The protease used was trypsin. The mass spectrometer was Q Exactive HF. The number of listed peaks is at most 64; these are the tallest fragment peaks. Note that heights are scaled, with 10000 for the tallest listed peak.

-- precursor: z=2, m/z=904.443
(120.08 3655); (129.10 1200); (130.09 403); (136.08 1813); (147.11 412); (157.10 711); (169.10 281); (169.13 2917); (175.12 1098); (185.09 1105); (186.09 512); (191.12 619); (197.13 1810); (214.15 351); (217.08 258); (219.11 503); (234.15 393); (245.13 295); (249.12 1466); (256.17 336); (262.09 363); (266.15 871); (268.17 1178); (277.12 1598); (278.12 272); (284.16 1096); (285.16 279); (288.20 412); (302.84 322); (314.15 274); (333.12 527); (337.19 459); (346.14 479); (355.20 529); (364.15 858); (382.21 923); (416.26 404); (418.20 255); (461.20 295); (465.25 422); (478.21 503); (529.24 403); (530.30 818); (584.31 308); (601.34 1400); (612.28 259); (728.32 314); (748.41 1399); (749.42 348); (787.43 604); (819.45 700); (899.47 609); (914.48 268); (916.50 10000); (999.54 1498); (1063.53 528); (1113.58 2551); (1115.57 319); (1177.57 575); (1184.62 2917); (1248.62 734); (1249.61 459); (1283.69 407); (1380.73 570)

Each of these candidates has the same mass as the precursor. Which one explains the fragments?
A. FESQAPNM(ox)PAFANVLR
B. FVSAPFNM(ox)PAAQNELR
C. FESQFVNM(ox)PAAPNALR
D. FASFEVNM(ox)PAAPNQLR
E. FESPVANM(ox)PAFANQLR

It is E, FESPVANM(ox)PAFANQLR.

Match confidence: very high
Explained peaks:
120.08: immonium F
157.10: internal-SP-CO
169.10: internal-PA
169.13: internal-PV-CO
175.12: y1
185.09: internal-SP
191.12: internal-AF-CO
197.13: internal-PV
217.08: internal-ES
219.11: internal-AF
249.12: a2
262.09: internal-NM(ox)
266.15: internal-SPV-H2O
268.17: internal-PVA
277.12: b2
284.16: internal-SPV
288.20: y2
314.15: internal-ANQ
333.12: internal-ANM(ox)
346.14: b3-H2O
355.20: internal-SPVA
364.15: b3
416.26: y3
461.20: b4
529.24: internal-PVANM(ox)
530.30: y4
584.31: y5-NH3
601.34: y5
728.32: b7-NH3
748.41: y6
819.45: y7
899.47: y8-NH3
916.50: y8
999.54: y9-CH4SO
1063.53: y9
1113.58: y10-CH4SO
1177.57: y10
1184.62: y11-CH4SO
1248.62: y11
1283.69: y12-CH4SO
1380.73: y13-CH4SO